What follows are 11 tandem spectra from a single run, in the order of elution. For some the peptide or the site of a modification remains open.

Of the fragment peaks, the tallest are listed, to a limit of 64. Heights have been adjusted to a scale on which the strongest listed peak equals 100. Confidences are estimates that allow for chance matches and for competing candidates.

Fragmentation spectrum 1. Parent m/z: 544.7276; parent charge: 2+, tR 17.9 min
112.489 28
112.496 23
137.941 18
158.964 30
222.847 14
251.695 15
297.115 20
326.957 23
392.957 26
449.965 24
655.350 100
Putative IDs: not identified

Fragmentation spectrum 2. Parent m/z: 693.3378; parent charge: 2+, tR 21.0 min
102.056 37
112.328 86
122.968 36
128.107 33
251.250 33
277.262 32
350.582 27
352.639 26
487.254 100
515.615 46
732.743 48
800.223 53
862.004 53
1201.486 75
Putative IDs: no peptide assigned

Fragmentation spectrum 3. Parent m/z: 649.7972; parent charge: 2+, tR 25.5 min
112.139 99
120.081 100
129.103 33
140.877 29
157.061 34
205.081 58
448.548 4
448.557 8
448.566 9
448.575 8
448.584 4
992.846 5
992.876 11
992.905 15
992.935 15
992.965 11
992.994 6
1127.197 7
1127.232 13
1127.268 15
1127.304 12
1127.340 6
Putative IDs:
  KVSGGESAGFSSDA (60%)
Matched peaks: 120.081 imm F, 205.081 y2

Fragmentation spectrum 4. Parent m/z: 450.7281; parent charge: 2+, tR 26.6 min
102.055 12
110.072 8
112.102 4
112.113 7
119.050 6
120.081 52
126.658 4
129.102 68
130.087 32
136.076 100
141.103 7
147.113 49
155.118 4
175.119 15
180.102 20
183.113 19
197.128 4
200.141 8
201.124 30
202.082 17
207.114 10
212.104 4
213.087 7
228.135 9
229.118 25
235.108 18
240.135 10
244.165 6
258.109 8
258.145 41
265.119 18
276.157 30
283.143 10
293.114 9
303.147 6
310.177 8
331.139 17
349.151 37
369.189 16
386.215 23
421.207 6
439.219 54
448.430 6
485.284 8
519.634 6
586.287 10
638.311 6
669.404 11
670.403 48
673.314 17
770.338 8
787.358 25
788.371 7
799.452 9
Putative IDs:
  INSFYEK (98%)
PTMs: none | Molecular formula: C42H61N9O13 | Mass error: +3.1 ppm | Explained intensity: 65% | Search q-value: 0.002
Matched peaks: 102.055 imm E, 120.081 imm F, 129.102 y1-H2O, 130.087 y1-NH3, 136.076 imm Y, 147.113 y1, 200.141 a2, 202.082 int NS, 207.114 int SF-CO, 228.135 b2, 235.108 int SF, 258.145 y2-H2O, 265.119 int YE-CO, 276.157 y2, 293.114 int YE, 331.139 int NSF-H2O, 349.151 int NSF, 421.207 y3-H2O, 439.219 y3, 586.287 y4, 673.314 y5, 770.338 y6-NH3, 787.358 y6

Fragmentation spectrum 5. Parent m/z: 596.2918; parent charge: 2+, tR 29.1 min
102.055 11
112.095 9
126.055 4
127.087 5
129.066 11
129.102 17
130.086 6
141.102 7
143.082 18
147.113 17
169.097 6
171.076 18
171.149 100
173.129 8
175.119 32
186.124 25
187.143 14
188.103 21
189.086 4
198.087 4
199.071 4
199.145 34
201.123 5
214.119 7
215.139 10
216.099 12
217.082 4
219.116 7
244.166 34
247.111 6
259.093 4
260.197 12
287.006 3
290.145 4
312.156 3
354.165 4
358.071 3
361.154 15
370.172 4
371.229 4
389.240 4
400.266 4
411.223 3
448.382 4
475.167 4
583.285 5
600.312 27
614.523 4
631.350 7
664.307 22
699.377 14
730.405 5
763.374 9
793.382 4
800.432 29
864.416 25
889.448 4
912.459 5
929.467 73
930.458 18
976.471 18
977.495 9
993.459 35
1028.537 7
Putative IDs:
  NTSEEEIELK (90%)
PTMs: none | Molecular formula: C49H82N12O22 | Mass error: +2.0 ppm | Explained intensity: 14% | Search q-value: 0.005
Matched peaks: 102.055 imm E, 129.102 y1-H2O, 130.086 y1-NH3, 147.113 y1, 188.103 a2, 198.087 b2-H2O, 199.071 b2-NH3, 216.099 b2, 260.197 y2, 371.229 y3-H2O, 389.240 y3, 889.448 y7

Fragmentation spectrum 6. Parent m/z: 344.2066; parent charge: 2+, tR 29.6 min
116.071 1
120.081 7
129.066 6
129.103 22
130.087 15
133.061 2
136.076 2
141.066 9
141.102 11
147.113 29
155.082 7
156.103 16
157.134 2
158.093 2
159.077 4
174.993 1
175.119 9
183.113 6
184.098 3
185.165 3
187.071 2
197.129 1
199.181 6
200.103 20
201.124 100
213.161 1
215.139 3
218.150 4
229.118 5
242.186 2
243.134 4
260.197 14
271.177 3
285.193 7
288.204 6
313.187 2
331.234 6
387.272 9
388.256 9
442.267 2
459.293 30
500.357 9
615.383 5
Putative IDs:
  DIAGALK (90%)
PTMs: none | Molecular formula: C30H54N8O10 | Mass error: +3.4 ppm | Explained intensity: 64% | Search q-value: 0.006
Matched peaks: 129.066 int AG, 129.103 y1-H2O, 130.087 y1-NH3, 147.113 y1, 200.103 int AGA, 201.124 a2, 229.118 b2, 242.186 y2-H2O, 260.197 y2, 313.187 int IAGA, 331.234 y3, 388.256 y4, 442.267 y5-NH3, 459.293 y5

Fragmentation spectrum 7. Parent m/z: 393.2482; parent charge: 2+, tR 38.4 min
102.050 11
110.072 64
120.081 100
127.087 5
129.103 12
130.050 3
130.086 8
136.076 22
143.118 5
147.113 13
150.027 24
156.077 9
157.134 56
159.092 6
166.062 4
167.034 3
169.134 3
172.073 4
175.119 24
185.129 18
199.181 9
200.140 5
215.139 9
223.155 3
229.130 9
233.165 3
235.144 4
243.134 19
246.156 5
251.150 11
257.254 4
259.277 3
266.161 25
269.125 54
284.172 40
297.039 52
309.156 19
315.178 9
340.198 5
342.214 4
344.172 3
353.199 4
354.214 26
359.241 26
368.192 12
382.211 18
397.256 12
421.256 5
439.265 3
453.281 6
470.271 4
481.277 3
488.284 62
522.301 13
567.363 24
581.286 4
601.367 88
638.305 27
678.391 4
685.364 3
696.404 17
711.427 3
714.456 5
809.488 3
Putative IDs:
  ALIELAR (98%)
PTMs: none | Molecular formula: C35H64N10O10 | Mass error: +1.5 ppm | Explained intensity: 28% | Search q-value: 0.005
Matched peaks: 157.134 a2, 175.119 y1, 185.129 b2, 229.130 y2-NH3, 246.156 y2, 342.214 y3-NH3, 359.241 y3, 470.271 y4-H2O, 488.284 y4, 601.367 y5, 714.456 y6
Further peaks fit a co-eluting peptide: VPGNIEGLIHK (3+, m/z 392.90): 147.113 y1, 284.172 y2, 368.192 b4, 397.256 y3, 481.277 b5, 567.363 y5, 696.404 y6, 809.488 y7

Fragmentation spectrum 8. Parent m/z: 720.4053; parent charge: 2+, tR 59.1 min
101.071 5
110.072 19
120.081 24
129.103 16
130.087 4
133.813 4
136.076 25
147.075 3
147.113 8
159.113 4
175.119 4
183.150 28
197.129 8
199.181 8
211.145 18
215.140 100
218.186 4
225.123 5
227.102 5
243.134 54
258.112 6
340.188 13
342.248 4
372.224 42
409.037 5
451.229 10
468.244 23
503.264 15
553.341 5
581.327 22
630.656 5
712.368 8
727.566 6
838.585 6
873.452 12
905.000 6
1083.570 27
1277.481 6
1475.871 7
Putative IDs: none found

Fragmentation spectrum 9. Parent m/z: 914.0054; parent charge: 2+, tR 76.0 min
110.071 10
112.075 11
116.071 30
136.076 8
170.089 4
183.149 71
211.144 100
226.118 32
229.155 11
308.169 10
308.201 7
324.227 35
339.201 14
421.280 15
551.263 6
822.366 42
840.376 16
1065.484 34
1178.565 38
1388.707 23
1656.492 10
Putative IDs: no confident match

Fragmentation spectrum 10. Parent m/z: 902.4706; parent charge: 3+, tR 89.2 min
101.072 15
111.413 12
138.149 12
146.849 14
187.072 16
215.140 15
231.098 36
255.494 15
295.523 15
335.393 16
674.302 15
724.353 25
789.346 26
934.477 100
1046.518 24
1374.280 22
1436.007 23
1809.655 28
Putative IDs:
  ITPYNEAVDIITEALQPLGEEYVK (60%)
Matched peaks: 101.072 imm Q, 215.140 b2, 724.353 y6, 934.477 y8

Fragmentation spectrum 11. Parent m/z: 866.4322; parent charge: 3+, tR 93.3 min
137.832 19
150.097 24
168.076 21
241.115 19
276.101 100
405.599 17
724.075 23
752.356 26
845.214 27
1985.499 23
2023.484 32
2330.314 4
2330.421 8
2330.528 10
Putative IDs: unassigned

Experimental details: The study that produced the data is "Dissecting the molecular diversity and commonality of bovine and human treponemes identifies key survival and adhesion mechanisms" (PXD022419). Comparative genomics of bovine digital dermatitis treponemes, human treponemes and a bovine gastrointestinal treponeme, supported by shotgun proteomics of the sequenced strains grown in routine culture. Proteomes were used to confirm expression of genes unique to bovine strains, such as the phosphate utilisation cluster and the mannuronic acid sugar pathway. Proteins were proteolysed with trypsin. What were the spectra measured on? Q Exactive.